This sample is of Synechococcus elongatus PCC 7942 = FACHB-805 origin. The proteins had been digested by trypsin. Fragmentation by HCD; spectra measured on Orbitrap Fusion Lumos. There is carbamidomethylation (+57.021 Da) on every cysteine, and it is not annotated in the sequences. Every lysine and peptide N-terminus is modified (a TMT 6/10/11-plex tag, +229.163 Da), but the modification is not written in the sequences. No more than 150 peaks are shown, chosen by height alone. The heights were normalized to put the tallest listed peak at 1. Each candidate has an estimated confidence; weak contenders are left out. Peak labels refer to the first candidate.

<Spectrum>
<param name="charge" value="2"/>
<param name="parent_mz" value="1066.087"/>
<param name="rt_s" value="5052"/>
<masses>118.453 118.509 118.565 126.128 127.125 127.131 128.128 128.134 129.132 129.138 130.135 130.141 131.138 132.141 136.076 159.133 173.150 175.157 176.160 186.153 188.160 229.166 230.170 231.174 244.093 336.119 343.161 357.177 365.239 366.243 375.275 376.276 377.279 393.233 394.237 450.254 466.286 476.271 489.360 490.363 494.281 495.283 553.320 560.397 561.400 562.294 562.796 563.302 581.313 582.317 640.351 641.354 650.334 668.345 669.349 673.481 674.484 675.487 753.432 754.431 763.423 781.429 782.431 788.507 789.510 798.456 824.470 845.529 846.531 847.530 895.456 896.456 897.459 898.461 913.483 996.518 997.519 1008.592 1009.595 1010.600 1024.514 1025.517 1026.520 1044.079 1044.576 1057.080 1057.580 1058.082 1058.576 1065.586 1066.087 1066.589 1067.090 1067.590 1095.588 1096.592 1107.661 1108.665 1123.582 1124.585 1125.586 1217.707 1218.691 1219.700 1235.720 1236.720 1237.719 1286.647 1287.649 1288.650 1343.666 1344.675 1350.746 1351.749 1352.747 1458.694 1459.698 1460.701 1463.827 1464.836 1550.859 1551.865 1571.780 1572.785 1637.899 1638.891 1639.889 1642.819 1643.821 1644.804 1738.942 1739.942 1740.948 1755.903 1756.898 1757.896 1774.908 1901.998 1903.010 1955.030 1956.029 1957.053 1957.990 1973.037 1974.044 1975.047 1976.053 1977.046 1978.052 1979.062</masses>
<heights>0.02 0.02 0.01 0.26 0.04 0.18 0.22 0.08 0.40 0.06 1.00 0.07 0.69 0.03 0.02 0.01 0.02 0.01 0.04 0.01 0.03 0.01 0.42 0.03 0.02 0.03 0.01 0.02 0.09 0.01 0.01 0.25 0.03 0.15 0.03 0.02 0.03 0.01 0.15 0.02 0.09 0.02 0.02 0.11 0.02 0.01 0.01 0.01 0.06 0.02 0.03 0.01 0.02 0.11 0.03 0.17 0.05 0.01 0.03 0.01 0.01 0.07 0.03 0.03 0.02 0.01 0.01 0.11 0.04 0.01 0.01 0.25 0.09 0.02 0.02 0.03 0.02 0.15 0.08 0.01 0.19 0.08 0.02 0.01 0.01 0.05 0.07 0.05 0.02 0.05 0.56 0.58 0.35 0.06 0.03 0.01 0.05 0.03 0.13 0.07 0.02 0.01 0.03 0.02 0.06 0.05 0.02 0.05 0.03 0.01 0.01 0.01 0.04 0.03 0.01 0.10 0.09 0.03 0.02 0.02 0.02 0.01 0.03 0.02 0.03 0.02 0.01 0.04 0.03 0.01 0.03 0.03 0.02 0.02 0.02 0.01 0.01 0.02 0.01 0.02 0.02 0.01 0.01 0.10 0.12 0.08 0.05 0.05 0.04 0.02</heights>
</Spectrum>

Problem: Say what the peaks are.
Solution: y1 +K = 376.276, y2 +L = 489.360, y3 +A = 560.397, y4 +L = 673.481, y5 +D = 788.507, y6 +G = 845.529, y7 +Y = 1008.592, y8 +V = 1107.661, y9 +Q = 1235.720, y10 +D = 1350.746, y11 +L = 1463.827, y12 +S = 1550.859, y13 +S = 1637.899, y14 +T = 1738.942, b1 +Y = 393.233, b2 +T = 494.281, b3 +S = 581.313, b4 +S = 668.345, b5 +L = 781.429, b6 +D = 896.456, b7 +Q = 1024.514, b8 +V = 1123.582, b9 +Y = 1286.647, b10 +G = 1343.666, b11 +D = 1458.694, b12 +L = 1571.780, b13 +A = 1642.819, b14 +L = 1755.903, y9-18 = 1217.707, y9-17 = 1218.691, b2-18 = 476.271, b4-18 = 650.334, b5-18 = 763.423, a1 = 365.239, a2 = 466.286, a3 = 553.320, a4 = 640.351, a5 = 753.432, a7 = 996.518, a8 = 1095.588, parent-18^2+ = 1057.080, parent-17^2+ = 1057.580, parent^2+ = 1066.087, internal DQ = 244.093, internal YGD = 336.119, internal DQV = 343.161, internal LDQ = 357.177, immonium Y = 136.076, tag ion = 230.170, reporter ion = 126.128, reporter ion = 127.125, reporter ion = 127.131, reporter ion = 128.128, reporter ion = 128.134, reporter ion = 129.132, reporter ion = 129.138, reporter ion = 130.135, reporter ion = 130.141, reporter ion = 131.138, reporter ion 13C = 132.141, tag ion 13C = 231.174, a1 13C = 366.243, y1 13C = 377.279, b1 13C = 394.237, y2 13C = 490.363, b2 13C = 495.283, y3 13C = 561.400, b3 13C = 582.317, a4 13C = 641.354, b4 13C = 669.349, y4 13C = 674.484, y4 13C2 = 675.487, a5 13C = 754.431, b5 13C = 782.431, y5 13C = 789.510, y6 13C = 846.531, y6 13C2 = 847.530, b6 13C = 897.459, b6 13C2 = 898.461, a7 13C = 997.519, y7 13C = 1009.595, y7 13C2 = 1010.600, b7 13C = 1025.517, b7 13C2 = 1026.520, parent-17^2+ 13C = 1058.082, parent-17^2+ 13C2 = 1058.576, parent^2+ 13C = 1066.589, parent^2+ 13C2 = 1067.090, parent^2+ 13C3 = 1067.590, a8 13C = 1096.592, y8 13C = 1108.665, b8 13C = 1124.585, b8 13C2 = 1125.586, y9-17 13C = 1219.700, y9 13C = 1236.720, y9 13C2 = 1237.719, b9 13C = 1287.649, b9 13C2 = 1288.650, b10 13C = 1344.675, y10 13C = 1351.749, y10 13C2 = 1352.747, b11 13C = 1459.698, b11 13C2 = 1460.701, y11 13C = 1464.836, y12 13C = 1551.865, b12 13C = 1572.785, y13 13C = 1638.891, y13 13C2 = 1639.889, b13 13C = 1643.821, b13 13C2 = 1644.804, y14 13C = 1739.942, y14 13C2 = 1740.948, b14 13C = 1756.898, b14 13C2 = 1757.896

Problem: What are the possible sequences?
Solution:
#1 YTSSLDQVYGDLALK (0.99)